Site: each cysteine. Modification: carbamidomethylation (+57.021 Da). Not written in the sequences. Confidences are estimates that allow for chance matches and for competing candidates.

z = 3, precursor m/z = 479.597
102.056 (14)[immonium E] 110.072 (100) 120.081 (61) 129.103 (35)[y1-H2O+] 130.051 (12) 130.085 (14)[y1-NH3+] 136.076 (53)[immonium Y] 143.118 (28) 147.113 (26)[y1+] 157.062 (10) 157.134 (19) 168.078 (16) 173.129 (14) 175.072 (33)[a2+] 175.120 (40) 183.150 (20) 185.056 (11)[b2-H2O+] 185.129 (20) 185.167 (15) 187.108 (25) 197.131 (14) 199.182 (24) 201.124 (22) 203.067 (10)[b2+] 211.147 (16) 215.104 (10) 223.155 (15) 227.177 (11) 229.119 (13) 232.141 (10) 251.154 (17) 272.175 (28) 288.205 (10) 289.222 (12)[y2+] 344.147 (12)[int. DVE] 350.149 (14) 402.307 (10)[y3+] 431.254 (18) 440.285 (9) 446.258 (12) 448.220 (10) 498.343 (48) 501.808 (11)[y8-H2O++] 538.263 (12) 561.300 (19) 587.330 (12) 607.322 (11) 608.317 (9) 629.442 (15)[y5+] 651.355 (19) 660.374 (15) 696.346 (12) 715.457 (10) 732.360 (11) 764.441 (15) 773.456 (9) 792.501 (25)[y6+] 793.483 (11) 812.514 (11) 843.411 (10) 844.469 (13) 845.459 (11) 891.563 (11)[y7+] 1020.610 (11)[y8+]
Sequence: DSDVEVYNIIK[Methyl]K (prob. 90%)
Mods: methylation on K11; Chemical formula: C64H105N15O22; Calculated monoisotopic mass: 1435.7559 Da; Intensity explained: 25%; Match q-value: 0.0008; Protein's organism: Homo sapiens; Precursor neutral mass: 1435.769 Da

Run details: The sample was prepared from Homo sapiens. Experimental condition: material: kidney biopsy, formalin-fixed paraffin-embedded; clinical group: focal segmental glomerulosclerosis (children). Cleaved with trypsin. The instrument was Q Exactive HF, and the fragmentation method was HCD.